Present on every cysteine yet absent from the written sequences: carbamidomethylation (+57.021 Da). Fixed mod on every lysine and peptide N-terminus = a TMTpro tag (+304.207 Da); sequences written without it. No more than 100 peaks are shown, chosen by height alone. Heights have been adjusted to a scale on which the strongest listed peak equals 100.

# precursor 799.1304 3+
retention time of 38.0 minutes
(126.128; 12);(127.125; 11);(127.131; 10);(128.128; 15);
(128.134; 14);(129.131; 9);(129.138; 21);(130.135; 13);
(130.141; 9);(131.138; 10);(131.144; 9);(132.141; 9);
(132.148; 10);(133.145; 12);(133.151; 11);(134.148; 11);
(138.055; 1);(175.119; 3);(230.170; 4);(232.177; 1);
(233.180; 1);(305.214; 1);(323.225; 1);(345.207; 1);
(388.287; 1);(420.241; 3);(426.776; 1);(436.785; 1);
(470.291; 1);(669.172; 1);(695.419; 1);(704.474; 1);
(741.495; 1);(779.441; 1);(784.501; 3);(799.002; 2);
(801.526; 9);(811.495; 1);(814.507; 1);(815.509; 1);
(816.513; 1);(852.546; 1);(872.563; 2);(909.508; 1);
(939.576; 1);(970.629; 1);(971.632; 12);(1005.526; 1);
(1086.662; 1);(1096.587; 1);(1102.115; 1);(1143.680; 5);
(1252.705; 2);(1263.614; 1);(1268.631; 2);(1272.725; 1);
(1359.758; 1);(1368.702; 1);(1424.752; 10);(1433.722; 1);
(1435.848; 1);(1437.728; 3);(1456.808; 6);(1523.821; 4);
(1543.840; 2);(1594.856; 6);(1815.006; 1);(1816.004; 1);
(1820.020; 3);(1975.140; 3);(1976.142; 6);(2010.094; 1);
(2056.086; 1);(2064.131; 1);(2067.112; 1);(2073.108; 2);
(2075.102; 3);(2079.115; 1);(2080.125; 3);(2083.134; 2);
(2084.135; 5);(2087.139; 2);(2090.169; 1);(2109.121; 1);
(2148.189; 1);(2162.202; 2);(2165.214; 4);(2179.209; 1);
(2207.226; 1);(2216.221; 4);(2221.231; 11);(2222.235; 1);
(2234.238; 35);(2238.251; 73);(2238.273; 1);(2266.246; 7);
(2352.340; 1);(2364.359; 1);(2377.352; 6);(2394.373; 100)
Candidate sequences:
  DKSPSEGDVAPPKR (confidence 99%)
Calculated monoisotopic mass: 2394.3689 Da
Matched intensity: 47%
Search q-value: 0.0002
Order taken from the database: P12-K13
Peak assignments:
reporter ion: 126.128
reporter ion: 127.125
reporter ion: 127.131
reporter ion: 128.128
reporter ion: 128.134
reporter ion: 129.131
reporter ion: 129.138
reporter ion: 130.135
reporter ion: 130.141
reporter ion: 131.138
reporter ion: 131.144
reporter ion: 132.141
reporter ion: 132.148
reporter ion: 133.145
reporter ion: 133.151
reporter ion: 134.148
y1: 175.119
cleaved tag: 305.214
b1: 420.241
b2++: 426.776
y5++: 436.785
b3++: 470.291
y3: 704.474
y4-NH3: 784.501
y4: 801.526
b2: 852.546
y5: 872.563
b3: 939.576
y6: 971.632
y7: 1086.662
y8: 1143.680
b6: 1252.705
y9: 1272.725
y10: 1359.758
b8: 1424.752
y11: 1456.808
b9: 1523.821
y12: 1543.840
b10: 1594.856
y13: 1976.142

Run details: The analysed material came from Rattus norvegicus. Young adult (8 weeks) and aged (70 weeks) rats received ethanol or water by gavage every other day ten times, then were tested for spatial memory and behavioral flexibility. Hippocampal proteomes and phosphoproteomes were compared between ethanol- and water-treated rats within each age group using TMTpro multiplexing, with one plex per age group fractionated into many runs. The proteins had been digested by trypsin. Source instrument: Q Exactive HF.